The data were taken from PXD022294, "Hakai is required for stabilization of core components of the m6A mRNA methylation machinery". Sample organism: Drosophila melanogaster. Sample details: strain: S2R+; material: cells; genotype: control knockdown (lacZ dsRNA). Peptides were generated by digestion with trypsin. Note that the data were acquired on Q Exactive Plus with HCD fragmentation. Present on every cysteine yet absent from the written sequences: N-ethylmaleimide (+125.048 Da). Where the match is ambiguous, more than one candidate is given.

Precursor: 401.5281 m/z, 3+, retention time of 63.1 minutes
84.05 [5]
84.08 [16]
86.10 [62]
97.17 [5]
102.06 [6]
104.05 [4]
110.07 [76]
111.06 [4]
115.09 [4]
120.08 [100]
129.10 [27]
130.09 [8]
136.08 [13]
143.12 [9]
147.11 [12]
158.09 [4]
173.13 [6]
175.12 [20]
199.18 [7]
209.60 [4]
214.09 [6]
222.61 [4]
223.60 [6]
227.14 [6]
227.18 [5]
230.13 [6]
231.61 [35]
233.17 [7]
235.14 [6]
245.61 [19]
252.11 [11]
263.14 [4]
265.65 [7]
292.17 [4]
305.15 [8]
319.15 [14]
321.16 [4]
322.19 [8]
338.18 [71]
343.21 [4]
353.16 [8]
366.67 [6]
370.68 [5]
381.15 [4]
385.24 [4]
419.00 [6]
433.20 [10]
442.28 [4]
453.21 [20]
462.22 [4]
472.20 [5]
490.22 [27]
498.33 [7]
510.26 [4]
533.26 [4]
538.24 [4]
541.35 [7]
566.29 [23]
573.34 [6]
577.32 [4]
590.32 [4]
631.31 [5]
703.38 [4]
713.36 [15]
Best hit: HNTHFLDYR
Estimated probability: 99%
Could also be: none found
Error: -0.3 ppm; Explained intensity: 63%; Backbone bonds with an ion: 8 of 8; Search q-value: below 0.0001; Organism: Drosophila melanogaster; Neutral mass: 1201.562 Da
Annotation:
84.05 [5] <unassigned>
84.08 [16] <unassigned>
86.10 [62] <immonium L/I>
97.17 [5] <unassigned>
102.06 [6] <unassigned>
104.05 [4] <unassigned>
110.07 [76] <immonium H>
111.06 [4] <unassigned>
115.09 [4] <unassigned>
120.08 [100] <immonium F>
129.10 [27] <unassigned>
130.09 [8] <unassigned>
136.08 [13] <immonium Y>
143.12 [9] <unassigned>
147.11 [12] <unassigned>
158.09 [4] <y1-NH3>
173.13 [6] <unassigned>
175.12 [20] <y1>
199.18 [7] <unassigned>
209.60 [4] <unassigned>
214.09 [6] <unassigned>
222.61 [4] <unassigned>
223.60 [6] <unassigned>
227.14 [6] <unassigned>
227.18 [5] <unassigned>
230.13 [6] <unassigned>
231.61 [35] <unassigned>
233.17 [7] <unassigned>
235.14 [6] <unassigned>
245.61 [19] <b4++>
252.11 [11] <b2>
263.14 [4] <unassigned>
265.65 [7] <unassigned>
292.17 [4] <unassigned>
305.15 [8] <unassigned>
319.15 [14] <b5++>
321.16 [4] <y2-NH3>
322.19 [8] <unassigned>
338.18 [71] <y2>
343.21 [4] <unassigned>
353.16 [8] <b3>
366.67 [6] <unassigned>
370.68 [5] <unassigned>
381.15 [4] <unassigned>
385.24 [4] <unassigned>
419.00 [6] <unassigned>
433.20 [10] <b7++>
442.28 [4] <unassigned>
453.21 [20] <y3>
462.22 [4] <a4>
472.20 [5] <b4-H2O>
490.22 [27] <b4>
498.33 [7] <unassigned>
510.26 [4] <unassigned>
533.26 [4] <y8++>
538.24 [4] <unassigned>
541.35 [7] <unassigned>
566.29 [23] <y4>
573.34 [6] <unassigned>
577.32 [4] <unassigned>
590.32 [4] <unassigned>
631.31 [5] <unassigned>
703.38 [4] <unassigned>
713.36 [15] <y5>